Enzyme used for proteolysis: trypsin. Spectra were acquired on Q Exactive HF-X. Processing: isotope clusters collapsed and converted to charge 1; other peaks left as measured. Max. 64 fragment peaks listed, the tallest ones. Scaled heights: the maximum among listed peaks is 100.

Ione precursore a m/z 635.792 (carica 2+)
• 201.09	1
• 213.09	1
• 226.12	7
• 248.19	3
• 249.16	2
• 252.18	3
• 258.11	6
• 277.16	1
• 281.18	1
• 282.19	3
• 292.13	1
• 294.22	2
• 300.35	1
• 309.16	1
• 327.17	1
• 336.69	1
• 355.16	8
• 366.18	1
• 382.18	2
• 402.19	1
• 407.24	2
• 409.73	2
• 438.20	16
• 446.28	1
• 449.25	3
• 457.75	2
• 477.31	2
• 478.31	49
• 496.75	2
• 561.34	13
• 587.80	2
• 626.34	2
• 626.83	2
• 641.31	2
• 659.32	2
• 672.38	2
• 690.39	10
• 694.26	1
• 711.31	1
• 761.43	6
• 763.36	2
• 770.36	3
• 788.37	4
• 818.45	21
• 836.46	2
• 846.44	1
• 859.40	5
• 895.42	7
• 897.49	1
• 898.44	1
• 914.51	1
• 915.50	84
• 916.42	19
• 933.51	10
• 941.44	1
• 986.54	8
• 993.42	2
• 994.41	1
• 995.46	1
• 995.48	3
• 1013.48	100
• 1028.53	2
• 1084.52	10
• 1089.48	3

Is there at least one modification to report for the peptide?
Yes. To report: phosphorylation on T8 and a heavy SILAC label on R12.

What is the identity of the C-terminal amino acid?
R (arginine).

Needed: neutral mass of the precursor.
The m/z less the proton mass (1.00728), all multiplied by 2, is 1269.569 Da.

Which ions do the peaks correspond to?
[(1013.48, "y9"), (915.50, "y9-H3PO4"), (478.31, "y4"), (818.45, "y8-H3PO4"), (916.42, "y8"), (561.34, "y5-H3PO4"), (690.39, "y6-H3PO4"), (1084.52, "y10"), (986.54, "y10-H3PO4"), (355.16, "b4"), (226.12, "internal APG"), (761.43, "y7-H3PO4"), (258.11, "b3"), (859.40, "y7"), (788.37, "y6"), (770.36, "y6-H2O"), (641.31, "y5-H2O"), (409.73, "y8-H3PO4++"), (659.32, "y5"), (294.22, "y2"), (327.17, "a4"), (201.09, "internal EA")]

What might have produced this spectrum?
{"GEAPGAET(+79.97)PSLR(+6.02)": "confident"}

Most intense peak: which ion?
m/z 1013.48, ion y9, the last 9 residues (PGAETPSLR), charge 1+.

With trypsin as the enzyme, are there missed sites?
No missed cleavages.

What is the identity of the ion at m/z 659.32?
m/z 659.32 is due to y5, that is, the last 5 residues (TPSLR), charge 1+.

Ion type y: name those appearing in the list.
y2, y4, y5, y6, y7, y8, y9 and y10.